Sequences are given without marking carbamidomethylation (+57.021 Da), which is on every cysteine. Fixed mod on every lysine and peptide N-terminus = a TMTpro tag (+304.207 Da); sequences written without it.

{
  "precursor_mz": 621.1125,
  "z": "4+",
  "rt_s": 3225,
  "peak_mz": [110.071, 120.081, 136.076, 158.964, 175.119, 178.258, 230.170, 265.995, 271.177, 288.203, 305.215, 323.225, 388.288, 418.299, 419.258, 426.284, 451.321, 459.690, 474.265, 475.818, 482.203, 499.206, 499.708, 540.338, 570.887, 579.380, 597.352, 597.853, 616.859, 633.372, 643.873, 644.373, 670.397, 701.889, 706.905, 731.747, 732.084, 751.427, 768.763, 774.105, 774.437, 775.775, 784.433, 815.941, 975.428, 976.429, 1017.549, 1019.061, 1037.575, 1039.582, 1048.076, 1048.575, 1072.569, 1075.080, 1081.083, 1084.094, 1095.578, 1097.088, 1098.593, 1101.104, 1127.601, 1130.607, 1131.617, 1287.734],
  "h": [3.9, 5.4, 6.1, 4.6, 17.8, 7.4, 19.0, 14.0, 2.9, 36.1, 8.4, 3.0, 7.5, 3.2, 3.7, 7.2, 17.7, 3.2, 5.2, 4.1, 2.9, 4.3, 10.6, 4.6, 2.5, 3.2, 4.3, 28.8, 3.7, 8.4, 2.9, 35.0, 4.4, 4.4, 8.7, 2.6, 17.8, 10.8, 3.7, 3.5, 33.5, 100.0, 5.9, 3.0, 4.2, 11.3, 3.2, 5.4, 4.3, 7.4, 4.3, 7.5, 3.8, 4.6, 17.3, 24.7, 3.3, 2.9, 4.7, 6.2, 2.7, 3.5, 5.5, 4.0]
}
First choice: NKVEDAFYKGELR (99%)
Modifications: only the fixed ones
Theoretical neutral mass: 2480.4209 Da
Matched intensity: 35%
Bond coverage: 10 of 12
Order not fixed by the main ion series: Y8-K9, G10-E11
Identified fragments:
- 288.203: y2
- 644.373: y8^2
- 597.853: b5^2
- 175.119: y1
- 732.084: b11^3
- 706.905: b7^2
- 633.372: b6^2
- 305.215: cleaved tag
- 426.284: b2^2
- 136.076: Y immonium
- 120.081: F immonium
- 474.265: y4
- 540.338: b4^2
- 701.889: y9^2
- 475.818: b3^2
- 1287.734: y8
- 616.859: prec-NH3^4
- 419.258: b1
- 815.941: y11^2
- 271.177: y2-NH3

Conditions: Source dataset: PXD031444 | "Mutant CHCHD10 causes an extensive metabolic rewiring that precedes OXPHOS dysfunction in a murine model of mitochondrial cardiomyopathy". The analysed material came from Mus musculus. Conditions of this sample: material: heart. Proteolytic enzyme: trypsin. Mass spectrometer: Orbitrap Fusion Lumos. Fragmentation method: HCD.